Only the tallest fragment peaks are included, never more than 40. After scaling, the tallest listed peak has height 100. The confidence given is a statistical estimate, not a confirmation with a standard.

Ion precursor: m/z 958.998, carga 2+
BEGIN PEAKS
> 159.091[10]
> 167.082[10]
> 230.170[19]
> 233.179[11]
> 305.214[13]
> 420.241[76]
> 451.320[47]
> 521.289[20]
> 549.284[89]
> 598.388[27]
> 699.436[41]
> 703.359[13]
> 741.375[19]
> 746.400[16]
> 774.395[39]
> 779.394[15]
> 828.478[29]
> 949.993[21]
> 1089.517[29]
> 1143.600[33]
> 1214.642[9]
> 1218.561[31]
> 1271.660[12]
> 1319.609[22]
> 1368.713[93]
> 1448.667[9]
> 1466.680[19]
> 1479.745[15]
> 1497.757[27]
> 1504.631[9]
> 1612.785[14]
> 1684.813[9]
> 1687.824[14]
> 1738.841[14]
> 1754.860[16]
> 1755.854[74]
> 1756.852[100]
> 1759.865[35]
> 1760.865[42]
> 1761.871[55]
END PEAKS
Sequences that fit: {"[TMTpro]-DEPGAWEETFK[TMTpro]": "99%"}
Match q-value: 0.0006
From protein: Neutral alpha-glucosidase AB (Ganab, Q8BHN3)
Position in protein: 221-231
Organism: Mus musculus
Measured neutral mass: 1915.981 Da
Residues the ladder does not order: W6-E7
What each peak is: 159.091: imm(W), 305.214: intact tag, 420.241: b1, 451.320: y1, 521.289: a2, 549.284: b2, 598.388: y2, 699.436: y3, 703.359: b4, 746.400: a5, 774.395: b5, 828.478: y4, 949.993: prec-H2O++, 1089.517: b7, 1143.600: y6, 1214.642: y7, 1218.561: b8, 1271.660: y8, 1319.609: b9, 1368.713: y9, 1448.667: b10-H2O, 1466.680: b10, 1479.745: y10-H2O, 1497.757: y10

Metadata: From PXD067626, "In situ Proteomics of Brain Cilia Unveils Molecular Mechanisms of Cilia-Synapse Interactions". Sample origin: Mus musculus. Conditions of this sample: extract: streptavidin-enriched biotinylated proteins; fraction: fraction 3. Protease: trypsin. Fragmentation used: HCD.